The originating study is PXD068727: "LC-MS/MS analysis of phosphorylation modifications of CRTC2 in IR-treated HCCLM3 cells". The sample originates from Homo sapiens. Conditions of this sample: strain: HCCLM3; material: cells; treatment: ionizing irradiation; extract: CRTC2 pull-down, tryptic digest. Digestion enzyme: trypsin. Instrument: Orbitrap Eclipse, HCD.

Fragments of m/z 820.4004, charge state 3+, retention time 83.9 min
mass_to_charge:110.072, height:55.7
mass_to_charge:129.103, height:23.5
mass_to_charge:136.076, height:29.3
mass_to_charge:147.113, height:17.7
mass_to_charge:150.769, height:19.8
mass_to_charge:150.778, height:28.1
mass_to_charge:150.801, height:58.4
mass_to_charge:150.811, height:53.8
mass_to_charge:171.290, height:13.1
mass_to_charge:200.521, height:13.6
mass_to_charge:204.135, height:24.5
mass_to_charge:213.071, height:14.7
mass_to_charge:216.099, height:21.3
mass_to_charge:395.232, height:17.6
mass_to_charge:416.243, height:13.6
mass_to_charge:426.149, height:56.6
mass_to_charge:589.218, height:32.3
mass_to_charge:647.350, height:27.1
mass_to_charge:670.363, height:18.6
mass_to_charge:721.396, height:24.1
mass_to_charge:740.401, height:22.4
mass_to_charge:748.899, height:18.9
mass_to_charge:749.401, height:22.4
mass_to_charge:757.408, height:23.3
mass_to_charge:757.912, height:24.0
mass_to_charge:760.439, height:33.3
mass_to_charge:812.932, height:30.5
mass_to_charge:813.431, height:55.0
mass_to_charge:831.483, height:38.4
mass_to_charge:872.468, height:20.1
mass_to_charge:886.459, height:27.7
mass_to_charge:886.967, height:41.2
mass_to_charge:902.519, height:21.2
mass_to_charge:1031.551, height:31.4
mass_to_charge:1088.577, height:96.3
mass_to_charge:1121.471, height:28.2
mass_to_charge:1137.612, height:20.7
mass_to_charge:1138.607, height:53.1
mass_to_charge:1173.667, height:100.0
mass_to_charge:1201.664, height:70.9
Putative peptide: RTELFIAAEGIHTGQFVYC(cys)GK
Estimated confidence: 0.90
Elemental formula: C109H167N29O32S2 | Calculated monoisotopic mass: 2458.1773 Da | Error: +0.8 ppm | Intensity explained: 67% | Source protein: Large ribosomal subunit protein uL2 (RPL8, P62917) | Position in protein: 72-92 | Order taken from the database: R1-F5, T13-G14
Interpreted peaks: 147.113 = y1 +K; 204.135 = y2 +G; 426.149 = y3 +C(cys); 589.218 = y4 +Y; 1121.471 = y9; 647.350 = b5; 760.439 = b6 +I; 831.483 = b7 +A; 416.243 = b7 2+; 902.519 = b8 +A; 1031.551 = b9 +E; 1088.577 = b10 +G; 1201.664 = b11 +I; 748.899 = b14 2+ +HTG; 812.932 = b15 2+ +Q; 886.459 = b16 2+ +F; 129.103 = y1-H2O; 1173.667 = a11; 110.072 = H immonium; 136.076 = Y immonium; 749.401 = b14 2+ M+1; 813.431 = b15 2+ M+1; 886.967 = b16 2+ M+1